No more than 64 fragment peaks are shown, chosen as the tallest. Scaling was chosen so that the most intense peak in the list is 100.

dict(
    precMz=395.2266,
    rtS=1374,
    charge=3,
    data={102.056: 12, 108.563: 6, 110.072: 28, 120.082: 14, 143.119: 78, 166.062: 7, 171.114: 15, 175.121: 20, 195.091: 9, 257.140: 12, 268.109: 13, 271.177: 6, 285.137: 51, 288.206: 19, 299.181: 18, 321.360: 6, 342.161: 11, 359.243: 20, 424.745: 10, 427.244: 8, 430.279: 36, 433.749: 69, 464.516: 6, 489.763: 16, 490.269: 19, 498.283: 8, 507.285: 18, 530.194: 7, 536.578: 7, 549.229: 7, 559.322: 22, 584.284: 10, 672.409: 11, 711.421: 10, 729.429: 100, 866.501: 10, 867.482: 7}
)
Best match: AVFHGLEAAIR
Match confidence: 99%
PTMs: none; Monoisotopic mass: 1182.6509 Da; Precursor mass error: +5.9 ppm; Explained intensity: 81%; Backbone bonds with an ion: 9 of 10; Observed mass: 1182.658 Da; Order not fixed by the main ion series: A1-V2
Peaks accounted for: y1 (175.121), y2 (288.206), y3 (359.243), y4 (430.279), y5 (559.322), y6 (672.409), y7 (729.429), y8 (866.501), y8++ (433.749), y9++ (507.285), b2 (171.114), y2-NH3 (271.177), y7-H2O (711.421), y8-H2O++ (424.745), y9-H2O++ (498.283), a2 (143.119), internal HG (195.091), internal FH-CO (257.140), internal FH (285.137), internal FHG (342.161), immonium E (102.056), immonium H (110.072), immonium F (120.082)

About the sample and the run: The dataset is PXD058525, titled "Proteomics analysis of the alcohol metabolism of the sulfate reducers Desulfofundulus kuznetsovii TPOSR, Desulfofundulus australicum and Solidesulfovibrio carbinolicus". The sample: material: cells; genotype: wild type; treatment: electron donor: ethanol; dose: 20 mM; medium: sulfate basal medium with cobalt and vitamin B12; time: mid-exponential phase. Protein cleavage by trypsin. Setup: Orbitrap Exploris 480, HCD.